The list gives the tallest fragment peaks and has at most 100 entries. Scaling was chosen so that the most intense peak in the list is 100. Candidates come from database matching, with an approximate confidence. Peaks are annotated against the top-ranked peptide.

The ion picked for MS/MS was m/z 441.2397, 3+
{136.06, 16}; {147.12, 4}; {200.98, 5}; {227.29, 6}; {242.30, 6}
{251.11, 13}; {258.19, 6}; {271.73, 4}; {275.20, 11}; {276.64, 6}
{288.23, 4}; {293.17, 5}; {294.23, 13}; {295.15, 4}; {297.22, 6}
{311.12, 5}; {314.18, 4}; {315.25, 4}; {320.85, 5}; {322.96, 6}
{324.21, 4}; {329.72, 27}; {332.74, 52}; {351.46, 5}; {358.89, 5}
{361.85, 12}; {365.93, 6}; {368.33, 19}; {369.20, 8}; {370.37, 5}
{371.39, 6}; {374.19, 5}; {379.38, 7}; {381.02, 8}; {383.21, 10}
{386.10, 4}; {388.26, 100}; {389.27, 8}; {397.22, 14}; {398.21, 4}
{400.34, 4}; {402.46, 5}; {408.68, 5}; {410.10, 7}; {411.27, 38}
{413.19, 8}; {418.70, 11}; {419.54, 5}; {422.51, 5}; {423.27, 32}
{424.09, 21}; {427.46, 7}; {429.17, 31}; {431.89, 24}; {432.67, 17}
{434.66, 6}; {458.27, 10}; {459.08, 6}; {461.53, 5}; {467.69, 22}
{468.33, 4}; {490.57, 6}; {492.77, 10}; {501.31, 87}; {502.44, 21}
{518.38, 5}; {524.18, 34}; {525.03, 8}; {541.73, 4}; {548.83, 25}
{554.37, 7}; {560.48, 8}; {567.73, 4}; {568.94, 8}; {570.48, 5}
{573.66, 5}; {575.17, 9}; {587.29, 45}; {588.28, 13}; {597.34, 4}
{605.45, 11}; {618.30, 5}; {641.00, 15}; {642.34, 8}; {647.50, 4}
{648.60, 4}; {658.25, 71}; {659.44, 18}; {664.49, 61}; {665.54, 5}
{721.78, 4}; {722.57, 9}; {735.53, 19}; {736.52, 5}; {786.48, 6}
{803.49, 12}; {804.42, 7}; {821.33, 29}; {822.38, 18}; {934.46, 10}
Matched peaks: 147.12 -> y(1) +K; 275.20 -> y(2) +Q; 388.26 -> y(3) +L; 501.31 -> y(4) +L; 664.49 -> y(5) +Y; 332.74 -> y(5) 2+; 735.53 -> y(6) +A; 368.33 -> y(6) 2+; 554.37 -> y(9) 2+ +NEE; 458.27 -> b(4); 587.29 -> b(5) +E; 294.23 -> b(5) 2+; 658.25 -> b(6) +A; 329.72 -> b(6) 2+; 821.33 -> b(7) +Y; 411.27 -> b(7) 2+; 934.46 -> b(8) +L; 467.69 -> b(8) 2+; 524.18 -> b(9) 2+ +L; 258.19 -> y(2)-NH3; 136.06 -> immonium Y; 389.27 -> y(3) 13C; 502.44 -> y(4) 13C; 659.44 -> b(6) 13C; 665.54 -> y(5) 13C; 736.52 -> y(6) 13C; 822.38 -> b(7) 13C
Assignment: LTNEEAYLLQK
Certainty: uncertain
Alternative assignments: ITNEEAYLLQK - uncertain
Mass alone cannot separate the I and L versions.

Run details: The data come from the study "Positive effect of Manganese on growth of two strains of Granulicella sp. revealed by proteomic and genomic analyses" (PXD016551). The sample derives from Granulicella sp. The study tests how manganese, the trace element that best enhanced growth, changes the cytosolic proteome of two Acidobacteria strains (Granulicella sp. 5B5 and WH15) isolated from decaying wood. Cultures grown in PSYL5 medium with MnCl2 or without trace elements were harvested at day 4 in triplicate, and protein lanes were cut into gel slices for LC-MS/MS. Conditions of this sample: strain: WH15; genome: CP042596; material: cells (cytosolic protein extract); time: day 4 of growth; medium: PSYL5 medium. The peptides result from digestion with trypsin. Instrument and fragmentation method: LTQ Orbitrap Velos, CID. Expect fragment mass errors of up to 0.5 m/z.